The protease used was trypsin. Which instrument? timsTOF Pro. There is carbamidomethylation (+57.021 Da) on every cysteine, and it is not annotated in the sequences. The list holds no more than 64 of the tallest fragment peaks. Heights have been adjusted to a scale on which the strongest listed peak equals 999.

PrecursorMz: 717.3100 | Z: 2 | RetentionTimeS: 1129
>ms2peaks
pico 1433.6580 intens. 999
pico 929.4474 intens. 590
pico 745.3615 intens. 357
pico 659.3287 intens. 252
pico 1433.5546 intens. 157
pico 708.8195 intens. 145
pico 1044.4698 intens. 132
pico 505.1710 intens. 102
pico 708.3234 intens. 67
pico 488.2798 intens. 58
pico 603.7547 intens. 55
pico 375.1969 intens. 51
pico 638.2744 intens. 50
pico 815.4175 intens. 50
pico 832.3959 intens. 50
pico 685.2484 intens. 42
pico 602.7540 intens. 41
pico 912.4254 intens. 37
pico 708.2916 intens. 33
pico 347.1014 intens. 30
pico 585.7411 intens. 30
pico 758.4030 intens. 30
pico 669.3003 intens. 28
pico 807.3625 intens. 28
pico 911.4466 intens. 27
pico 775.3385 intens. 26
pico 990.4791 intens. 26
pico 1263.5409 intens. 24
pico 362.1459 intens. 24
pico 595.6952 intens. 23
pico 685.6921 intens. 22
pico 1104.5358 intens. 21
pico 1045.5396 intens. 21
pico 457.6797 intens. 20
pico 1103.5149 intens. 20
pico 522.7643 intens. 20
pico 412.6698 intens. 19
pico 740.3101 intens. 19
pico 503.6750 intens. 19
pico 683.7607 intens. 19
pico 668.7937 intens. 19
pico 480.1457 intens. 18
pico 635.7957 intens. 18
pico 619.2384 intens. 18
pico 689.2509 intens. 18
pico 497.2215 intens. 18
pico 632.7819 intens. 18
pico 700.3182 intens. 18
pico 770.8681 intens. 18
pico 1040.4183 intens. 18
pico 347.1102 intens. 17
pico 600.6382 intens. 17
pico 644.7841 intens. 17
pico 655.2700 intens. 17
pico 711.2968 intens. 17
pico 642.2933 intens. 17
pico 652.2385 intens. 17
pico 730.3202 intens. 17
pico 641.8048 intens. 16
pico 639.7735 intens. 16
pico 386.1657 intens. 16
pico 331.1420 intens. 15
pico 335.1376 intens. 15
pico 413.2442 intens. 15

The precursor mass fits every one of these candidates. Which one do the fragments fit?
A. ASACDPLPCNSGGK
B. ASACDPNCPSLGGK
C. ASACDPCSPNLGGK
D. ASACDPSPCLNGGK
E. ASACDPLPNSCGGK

Choice D (ASACDPSPCLNGGK).

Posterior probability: 0.99
Interpreted peaks: y4 = 375.1969; y5 = 488.2798; y7 = 745.3615; y8 = 832.3959; y9 = 929.4474; y10 = 1044.4698; y11^2+ = 602.7540; y12^2+ = 638.2744; b5 = 505.1710; b7 = 689.2509; y9-H2O = 911.4466; y9-NH3 = 912.4254; ACD internal = 347.1014; PSPCLN internal = 669.3003